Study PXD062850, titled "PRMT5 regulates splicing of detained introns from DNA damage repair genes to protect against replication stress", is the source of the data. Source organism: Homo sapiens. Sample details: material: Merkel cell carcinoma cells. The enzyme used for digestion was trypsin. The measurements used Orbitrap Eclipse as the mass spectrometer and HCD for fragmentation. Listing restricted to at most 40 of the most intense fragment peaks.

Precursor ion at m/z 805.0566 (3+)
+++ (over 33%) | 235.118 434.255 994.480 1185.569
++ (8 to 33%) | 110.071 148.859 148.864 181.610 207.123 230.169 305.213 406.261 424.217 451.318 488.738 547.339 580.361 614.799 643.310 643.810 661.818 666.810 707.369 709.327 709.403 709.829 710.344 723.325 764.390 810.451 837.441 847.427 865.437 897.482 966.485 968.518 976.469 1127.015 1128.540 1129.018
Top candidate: [TMTpro]-ELC[Carbamidomethyl]GTEPHGC[Carbamidomethyl]ASTEEK[TMTpro] (confidence 99%)
Calculated mass: 2412.1547 Da; Precursor mass error: -2.8 ppm; Bonds covered: 15 of 15; Protein match: Coiled-coil domain-containing glutamate-rich protein 2 (CCER2, I3L3R5); Measured neutral mass: 2412.148 Da; Residues the ladder does not order: none
Marked peaks: {"y1": 451.318, "y2": 580.361, "y3": 709.403, "y4": 810.451, "y5": 897.482, "y6": 968.518, "y7": 1128.540, "y8": 1185.569, "y9++": 661.818, "y10++": 710.344, "b1": 434.255, "b2": 547.339, "b3": 707.369, "b4": 764.390, "b5": 865.437, "b6": 994.480, "b8++": 614.799, "b9++": 643.310, "b10++": 723.325, "b5-H2O": 847.427, "b6-H2O": 976.469, "a1": 406.261, "a5": 837.441, "a6": 966.485, "int. PH-CO": 207.123, "int. PH": 235.118, "imm. H": 110.071, "intact tag": 305.213, "b9++ iso1": 643.810}